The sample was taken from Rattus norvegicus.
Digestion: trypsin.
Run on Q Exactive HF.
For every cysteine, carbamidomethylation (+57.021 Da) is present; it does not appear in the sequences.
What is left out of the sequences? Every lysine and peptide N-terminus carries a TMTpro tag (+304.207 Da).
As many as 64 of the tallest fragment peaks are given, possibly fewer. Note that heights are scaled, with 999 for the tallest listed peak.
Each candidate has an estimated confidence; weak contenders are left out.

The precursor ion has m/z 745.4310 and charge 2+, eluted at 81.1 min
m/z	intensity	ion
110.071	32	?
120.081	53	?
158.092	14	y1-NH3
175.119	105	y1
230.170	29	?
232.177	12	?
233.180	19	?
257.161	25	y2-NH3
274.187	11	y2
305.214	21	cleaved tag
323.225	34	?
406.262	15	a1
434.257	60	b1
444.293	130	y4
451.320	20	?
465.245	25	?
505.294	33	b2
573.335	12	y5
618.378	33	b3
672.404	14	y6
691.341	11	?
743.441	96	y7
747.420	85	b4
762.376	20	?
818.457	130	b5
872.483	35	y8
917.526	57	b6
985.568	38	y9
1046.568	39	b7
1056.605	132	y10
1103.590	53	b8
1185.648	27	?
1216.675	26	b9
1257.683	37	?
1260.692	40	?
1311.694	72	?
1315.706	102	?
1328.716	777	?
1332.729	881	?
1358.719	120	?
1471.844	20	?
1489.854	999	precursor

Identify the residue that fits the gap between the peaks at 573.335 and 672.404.
The two peaks differ by 99.069; this matches valine (V), residue mass 99.068.

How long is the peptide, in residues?
Residue count: 11.

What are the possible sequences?
EALEAVEGLVR - very strong

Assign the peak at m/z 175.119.
The ion y1 accounts for m/z 175.119: the last residue (R), charge 1+.

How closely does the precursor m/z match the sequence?
The calculated m/z equals 745.4309; accordingly, the error equals +0.1 ppm.

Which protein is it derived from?
Cytoskeleton-associated protein 5 (Ckap5, A0A8I6ALB1), residues 298 to 308.

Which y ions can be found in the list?
y1, y2, y4, y5, y6, y7, y8, y9 and y10.